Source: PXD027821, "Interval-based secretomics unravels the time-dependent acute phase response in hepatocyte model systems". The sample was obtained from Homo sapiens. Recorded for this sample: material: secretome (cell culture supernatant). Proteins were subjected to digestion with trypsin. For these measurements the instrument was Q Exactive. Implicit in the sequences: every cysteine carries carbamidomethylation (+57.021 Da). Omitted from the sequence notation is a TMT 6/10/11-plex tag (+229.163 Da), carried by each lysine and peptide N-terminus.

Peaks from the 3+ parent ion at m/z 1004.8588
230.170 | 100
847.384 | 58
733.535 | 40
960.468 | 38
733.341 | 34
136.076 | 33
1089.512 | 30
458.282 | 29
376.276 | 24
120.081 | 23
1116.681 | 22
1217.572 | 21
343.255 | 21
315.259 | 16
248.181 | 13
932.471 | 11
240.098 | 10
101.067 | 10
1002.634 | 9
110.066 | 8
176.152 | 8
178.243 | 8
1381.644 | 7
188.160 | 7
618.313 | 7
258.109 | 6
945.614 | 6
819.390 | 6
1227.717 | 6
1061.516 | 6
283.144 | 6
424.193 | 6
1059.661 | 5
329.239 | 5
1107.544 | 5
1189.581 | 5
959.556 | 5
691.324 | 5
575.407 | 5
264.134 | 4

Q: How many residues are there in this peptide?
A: Residue count: 20.

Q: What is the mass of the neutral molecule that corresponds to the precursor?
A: Evaluating 3 × (m/z − 1.00728) gives 3011.555 Da.

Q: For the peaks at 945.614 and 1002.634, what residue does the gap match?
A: That is a gap of 57.020, so it matches glycine (G) (residue mass 57.021).

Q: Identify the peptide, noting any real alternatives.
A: IDCDNLEQYFIQQGGGPDKK
Certainty: confident

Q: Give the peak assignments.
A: 230.170 is cleaved tag | 847.384 is b_5 | 733.535 is y_2 | 960.468 is b_6 | 733.341 is b_4 | 136.076 is imm(Y) | 1089.512 is b_7 | 458.282 is b_2 | 376.276 is y_1 | 120.081 is imm(F) | 1116.681 is y_7 | 1217.572 is b_8 | 343.255 is b_1 | 315.259 is a_1 | 932.471 is a_6 | 240.098 is internal EQ-18 | 1002.634 is y_5 | 618.313 is b_3 | 258.109 is internal EQ | 945.614 is y_4 | 819.390 is a_5 | 1227.717 is y_8-17 | 1061.516 is a_7 | 1059.661 is y_6 | 1189.581 is a_8

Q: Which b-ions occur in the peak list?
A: b1, b2, b3, b4, b5, b6, b7 and b8.

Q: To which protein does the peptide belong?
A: ATP-dependent RNA helicase DDX1 (DDX1, Q92499), residues 517 to 536.